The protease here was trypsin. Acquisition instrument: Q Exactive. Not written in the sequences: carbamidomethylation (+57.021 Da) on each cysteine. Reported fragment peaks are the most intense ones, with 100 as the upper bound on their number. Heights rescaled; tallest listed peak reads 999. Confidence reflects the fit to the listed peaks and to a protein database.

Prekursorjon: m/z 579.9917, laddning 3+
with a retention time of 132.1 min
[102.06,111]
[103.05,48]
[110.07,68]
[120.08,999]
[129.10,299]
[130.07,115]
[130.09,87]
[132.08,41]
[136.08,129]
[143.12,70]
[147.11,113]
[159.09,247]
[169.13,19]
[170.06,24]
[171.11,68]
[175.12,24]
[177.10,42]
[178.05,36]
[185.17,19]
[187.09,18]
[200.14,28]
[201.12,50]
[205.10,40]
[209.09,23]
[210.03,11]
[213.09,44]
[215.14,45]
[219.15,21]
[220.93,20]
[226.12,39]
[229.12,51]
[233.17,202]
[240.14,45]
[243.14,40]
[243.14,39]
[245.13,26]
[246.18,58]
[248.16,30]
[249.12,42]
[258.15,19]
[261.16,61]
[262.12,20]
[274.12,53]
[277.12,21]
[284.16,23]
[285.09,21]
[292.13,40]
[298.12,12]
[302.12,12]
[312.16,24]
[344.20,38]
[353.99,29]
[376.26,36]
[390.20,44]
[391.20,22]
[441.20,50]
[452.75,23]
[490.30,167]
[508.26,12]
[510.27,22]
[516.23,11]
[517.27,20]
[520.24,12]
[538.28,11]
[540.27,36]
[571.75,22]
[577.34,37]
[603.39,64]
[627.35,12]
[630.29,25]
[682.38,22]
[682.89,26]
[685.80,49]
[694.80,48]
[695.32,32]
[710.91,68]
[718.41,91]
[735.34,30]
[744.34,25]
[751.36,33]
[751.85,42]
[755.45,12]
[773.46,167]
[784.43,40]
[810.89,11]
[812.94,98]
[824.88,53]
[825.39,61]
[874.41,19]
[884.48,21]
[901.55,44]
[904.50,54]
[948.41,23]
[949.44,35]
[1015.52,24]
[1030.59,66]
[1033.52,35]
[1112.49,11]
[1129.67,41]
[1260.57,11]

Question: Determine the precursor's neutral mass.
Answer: 1736.953 Da, calculated as (m/z − 1.00728) × 3.

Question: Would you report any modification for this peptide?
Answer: No modification to report.

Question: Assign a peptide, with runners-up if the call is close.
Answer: LGFGSFVEKPVSPFVK 99%

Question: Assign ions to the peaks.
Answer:
147.11: y1+
246.18: y2+
490.30: y4+
577.34: y5+
773.46: y7+
901.55: y8+
1030.59: y9+
1129.67: y10+
682.38: y12++
784.43: y14++
812.94: y15++
171.11: b2+
129.10: y1-H2O+
130.09: y1-NH3+
755.45: y7-H2O+
143.12: a2+
262.12: internal GFG
274.12: internal FGS-H2O
284.16: internal PVS
292.13: internal FGS
344.20: internal PFV
391.20: internal GSFV
627.35: internal PVSPFV
102.06: imm. E
120.08: imm. F

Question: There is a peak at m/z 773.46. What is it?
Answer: The peak at m/z 773.46 is assigned to y7+, which represents the last 7 residues (PVSPFVK), charge 1+.

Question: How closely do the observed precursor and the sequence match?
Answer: Using the theoretical m/z of 579.9907, one obtains an error of +1.8 ppm.

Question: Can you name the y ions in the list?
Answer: y1, y2, y4, y5, y7, y8, y9, y10, y12, y14 and y15.